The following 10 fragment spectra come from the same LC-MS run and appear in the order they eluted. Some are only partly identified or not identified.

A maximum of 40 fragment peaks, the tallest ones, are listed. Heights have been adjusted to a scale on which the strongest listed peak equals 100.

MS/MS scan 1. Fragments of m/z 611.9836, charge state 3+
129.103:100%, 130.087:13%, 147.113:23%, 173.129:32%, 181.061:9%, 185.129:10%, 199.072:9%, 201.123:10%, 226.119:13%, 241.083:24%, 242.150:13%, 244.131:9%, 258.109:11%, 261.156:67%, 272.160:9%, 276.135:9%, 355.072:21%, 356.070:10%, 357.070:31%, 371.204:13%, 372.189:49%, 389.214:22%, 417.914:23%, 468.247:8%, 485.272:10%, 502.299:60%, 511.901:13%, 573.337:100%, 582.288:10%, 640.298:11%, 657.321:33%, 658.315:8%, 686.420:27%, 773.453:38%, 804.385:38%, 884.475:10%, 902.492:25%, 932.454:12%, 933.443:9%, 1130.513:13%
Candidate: KIENN(deam)GFQESLALQNK [0.80]; KIEN(deam)NGFQESLALQNK [0.10]
Peak annotations, assuming the first: {"y1+": 147.11, "y2+": 261.16, "y3+": 389.21, "y4+": 502.30, "y5+": 573.34, "y6+": 686.42, "y7+": 773.45, "y8+": 902.49, "b4+": 485.27, "b6+": 657.32, "b7+": 804.39, "b8+": 932.45, "y1-H2O+": 129.10, "y1-NH3+": 130.09, "y2-NH3+": 244.13, "y3-H2O+": 371.20, "y3-NH3+": 372.19, "b4-NH3+": 468.25, "b5-H2O+": 582.29, "b6-NH3+": 640.30, "b10-H2O+": 1130.51, "b12-NH3++": 658.32, "internal SL-CO": 173.13, "internal LA": 185.13, "internal SL": 201.12, "internal LQ": 242.15, "internal QE": 258.11, "internal SLA": 272.16, "internal FQ": 276.14}

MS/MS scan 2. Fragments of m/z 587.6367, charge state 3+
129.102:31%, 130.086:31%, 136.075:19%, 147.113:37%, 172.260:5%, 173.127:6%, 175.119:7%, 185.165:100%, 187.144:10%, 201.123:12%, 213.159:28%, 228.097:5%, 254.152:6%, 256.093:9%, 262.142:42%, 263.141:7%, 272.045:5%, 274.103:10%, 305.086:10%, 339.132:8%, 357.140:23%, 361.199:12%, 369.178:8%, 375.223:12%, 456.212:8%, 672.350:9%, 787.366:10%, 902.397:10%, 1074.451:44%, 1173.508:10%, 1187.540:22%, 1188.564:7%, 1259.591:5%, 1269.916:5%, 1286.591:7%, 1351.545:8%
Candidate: VLFGRPVDDDGDVLDK with an M+1 precursor [0.90]
Peak annotations: {"y1+": 147.11, "y2+": 262.14, "y3+": 375.22, "y11+": 1187.54, "b2+": 213.16, "b12+": 1286.59, "y1-H2O+": 129.10, "y1-NH3+": 130.09, "a2+": 185.17, "internal FGR": 361.20}

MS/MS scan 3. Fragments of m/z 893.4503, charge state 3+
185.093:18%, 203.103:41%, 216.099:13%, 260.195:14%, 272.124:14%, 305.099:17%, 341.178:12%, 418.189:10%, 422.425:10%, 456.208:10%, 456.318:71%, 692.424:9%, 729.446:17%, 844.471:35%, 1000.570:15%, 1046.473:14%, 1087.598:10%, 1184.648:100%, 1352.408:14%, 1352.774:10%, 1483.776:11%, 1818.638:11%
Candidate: TTSQPGNYNTLASGTPSGVDTTAPVIK with an M+1 precursor [0.75]; TTSQPGNYN(deam)TLASGTPSGVDTTAPVIK [0.05]; TTSQPGN(deam)YNTLASGTPSGVDTTAPVIK [0.05]
Peak annotations, assuming the first: {"y2+": 260.20, "y4+": 456.32, "y7+": 729.45, "y8+": 844.47, "y10+": 1000.57, "y11+": 1087.60, "y12+": 1184.65, "b2+": 203.10, "b4+": 418.19, "y16-NH3+": 1483.78, "b2-H2O+": 185.09, "b3-H2O+": 272.12, "internal SQ": 216.10, "internal PSGV": 341.18, "internal PSGVD": 456.21}

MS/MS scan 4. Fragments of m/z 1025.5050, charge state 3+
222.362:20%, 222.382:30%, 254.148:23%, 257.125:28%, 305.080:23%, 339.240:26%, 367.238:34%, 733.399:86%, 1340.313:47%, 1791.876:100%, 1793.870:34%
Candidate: ANAADDDEPVGLIPNNYIEEAKPVQYAR with an M+2 precursor [0.60]
Peak annotations: {"y6+": 733.40, "y15+": 1791.88, "b3+": 257.13, "internal PVG": 254.15}

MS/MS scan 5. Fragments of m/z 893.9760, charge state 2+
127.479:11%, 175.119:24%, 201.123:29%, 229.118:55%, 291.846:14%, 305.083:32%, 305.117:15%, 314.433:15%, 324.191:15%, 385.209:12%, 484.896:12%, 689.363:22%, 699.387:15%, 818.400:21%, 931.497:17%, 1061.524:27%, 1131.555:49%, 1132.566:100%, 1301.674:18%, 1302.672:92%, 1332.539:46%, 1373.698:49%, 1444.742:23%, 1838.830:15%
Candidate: EVIAAGIAELEGSQLER with an M+2 precursor [0.90]
Peak annotations: {"y1+": 175.12, "y6+": 689.36, "y7+": 818.40, "y8+": 931.50, "y10+": 1131.56, "y12+": 1301.67, "b2+": 229.12, "b3-H2O+": 324.19, "a2+": 201.12, "y10+ isotope": 1132.57, "y12+ isotope": 1302.67}

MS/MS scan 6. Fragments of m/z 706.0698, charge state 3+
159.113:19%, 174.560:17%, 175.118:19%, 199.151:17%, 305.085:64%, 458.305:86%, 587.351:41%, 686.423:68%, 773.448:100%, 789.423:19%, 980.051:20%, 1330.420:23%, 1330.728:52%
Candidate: GVYEAIRPLETLSVEGLIR with an M+1 precursor [0.90]
Peak annotations: {"y1+": 175.12, "y4+": 458.31, "y5+": 587.35, "y6+": 686.42, "y7+": 773.45, "y17++": 980.05, "b7+": 789.42}

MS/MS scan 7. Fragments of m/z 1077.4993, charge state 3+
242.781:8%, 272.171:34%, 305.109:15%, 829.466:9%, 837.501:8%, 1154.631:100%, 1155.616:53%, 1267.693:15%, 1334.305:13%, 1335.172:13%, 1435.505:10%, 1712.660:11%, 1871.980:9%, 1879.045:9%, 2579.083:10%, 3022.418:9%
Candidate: REESEDNEDDSEDIDAILPVEFPALEPR with an M+1 precursor [0.60]
Peak annotations: {"y2+": 272.17, "y7+": 829.47, "y10+": 1154.63, "y11+": 1267.69, "b12+": 1435.51}

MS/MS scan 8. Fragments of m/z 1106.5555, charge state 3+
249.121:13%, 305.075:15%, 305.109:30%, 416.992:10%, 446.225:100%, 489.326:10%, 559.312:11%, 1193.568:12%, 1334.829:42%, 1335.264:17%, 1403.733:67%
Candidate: FTASSTPSPEFLQENLYPLTQEYLLPSDK with an M+2 precursor [0.55]
Peak annotations: {"y4+": 446.23, "y5+": 559.31, "y12+": 1403.73, "b2+": 249.12}

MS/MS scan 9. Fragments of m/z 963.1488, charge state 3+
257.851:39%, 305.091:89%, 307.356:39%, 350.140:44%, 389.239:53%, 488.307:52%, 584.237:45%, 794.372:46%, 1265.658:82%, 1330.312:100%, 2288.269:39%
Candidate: AIYDYAPQGEGELTISEGDILYVLEK with an M+1 precursor [0.55]
Peak annotations: {"y3+": 389.24, "y4+": 488.31, "y11+": 1265.66, "b7+": 794.37}

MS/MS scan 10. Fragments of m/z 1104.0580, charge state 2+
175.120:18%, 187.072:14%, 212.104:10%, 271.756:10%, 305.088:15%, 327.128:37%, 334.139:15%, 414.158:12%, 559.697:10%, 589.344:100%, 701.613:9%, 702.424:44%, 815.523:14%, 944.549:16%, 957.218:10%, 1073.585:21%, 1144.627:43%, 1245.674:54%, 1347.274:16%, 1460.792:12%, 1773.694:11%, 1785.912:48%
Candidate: DAFSPNDTLTAEEILPFAVR with an M+1 precursor [0.99]
Peak annotations: {"y1+": 175.12, "y5+": 589.34, "y6+": 702.42, "y7+": 815.52, "y8+": 944.55, "y9+": 1073.59, "y10+": 1144.63, "y11+": 1245.67, "y16+": 1785.91, "b2+": 187.07, "b3+": 334.14, "internal PND": 327.13, "internal SPND": 414.16}

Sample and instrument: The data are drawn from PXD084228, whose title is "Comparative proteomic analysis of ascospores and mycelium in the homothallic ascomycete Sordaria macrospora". Taxon: Sordaria macrospora. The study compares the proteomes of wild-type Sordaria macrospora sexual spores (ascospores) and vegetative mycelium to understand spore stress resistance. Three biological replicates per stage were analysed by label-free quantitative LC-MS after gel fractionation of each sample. Sample conditions: genotype: wild type; medium: SWG medium. Digestion protease: trypsin. Fragmentation: HCD; instrument: Q Exactive HF.